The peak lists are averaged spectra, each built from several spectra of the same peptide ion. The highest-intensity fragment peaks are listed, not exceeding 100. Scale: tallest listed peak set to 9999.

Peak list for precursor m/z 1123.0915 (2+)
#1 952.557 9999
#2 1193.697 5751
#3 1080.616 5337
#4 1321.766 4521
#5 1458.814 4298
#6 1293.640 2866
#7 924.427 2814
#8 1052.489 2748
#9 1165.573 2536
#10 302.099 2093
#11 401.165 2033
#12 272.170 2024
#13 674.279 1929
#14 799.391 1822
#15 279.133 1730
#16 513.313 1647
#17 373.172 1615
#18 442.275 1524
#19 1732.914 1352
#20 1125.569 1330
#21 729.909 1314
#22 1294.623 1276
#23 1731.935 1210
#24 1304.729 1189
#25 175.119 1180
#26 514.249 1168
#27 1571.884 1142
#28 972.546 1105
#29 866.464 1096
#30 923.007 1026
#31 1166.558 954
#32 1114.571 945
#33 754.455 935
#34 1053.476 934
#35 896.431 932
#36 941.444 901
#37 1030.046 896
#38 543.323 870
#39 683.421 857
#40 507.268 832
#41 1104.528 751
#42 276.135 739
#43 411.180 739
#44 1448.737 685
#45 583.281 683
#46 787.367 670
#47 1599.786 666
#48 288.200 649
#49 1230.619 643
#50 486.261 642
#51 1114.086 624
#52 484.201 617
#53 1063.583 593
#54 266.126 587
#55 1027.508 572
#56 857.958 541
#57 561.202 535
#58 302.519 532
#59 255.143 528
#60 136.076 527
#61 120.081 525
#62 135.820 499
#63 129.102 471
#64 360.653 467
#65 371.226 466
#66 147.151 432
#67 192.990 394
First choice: ADDVIC(cam)LHQLQPTAAVAGLPR
Chance of being right: 99%
Modified residues: carbamidomethylation on C6; Chemical formula: C97H161N29O30S; Calculated monoisotopic mass: 2244.1685 Da; Protein match: Isochorismate synthase MenF (menF, P38051); Organism: Escherichia coli
Fragment assignments: 175.119 is y1, 255.143 is y2-NH3, 266.126 is int HQ, 272.170 is y2, 302.099 is b3, 373.172 is a4, 401.165 is b4, 411.180 is int C(cam)LH, 442.275 is y4, 486.261 is a5, 507.268 is int HQLQ, 513.313 is y5, 514.249 is b5, 583.281 is b10 2+, 674.279 is b6, 683.421 is y7, 729.909 is y14 2+, 754.455 is y8, 787.367 is b7, 866.464 is y16 2+, 896.431 is a8, 923.007 is y17 2+, 924.427 is b8, 952.557 is y10, 972.546 is y18 2+, 1027.508 is b20-NH3 2+, 1030.046 is y19 2+, 1052.489 is b9, 1053.476 is b9 isotope, 1063.583 is y11-NH3, 1080.616 is y11, 1114.086 is p-H2O 2+, 1114.571 is p-NH3 2+, 1165.573 is b10, 1166.558 is b10 isotope, 1193.697 is y12, 1293.640 is b11, 1294.623 is b11 isotope, 1304.729 is y13-NH3, 1321.766 is y13, 1458.814 is y14, 1571.884 is y15, 1731.935 is y16, 1732.914 is y16 isotope

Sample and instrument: The sample analysed here came from Escherichia coli. Fragmentation: HCD.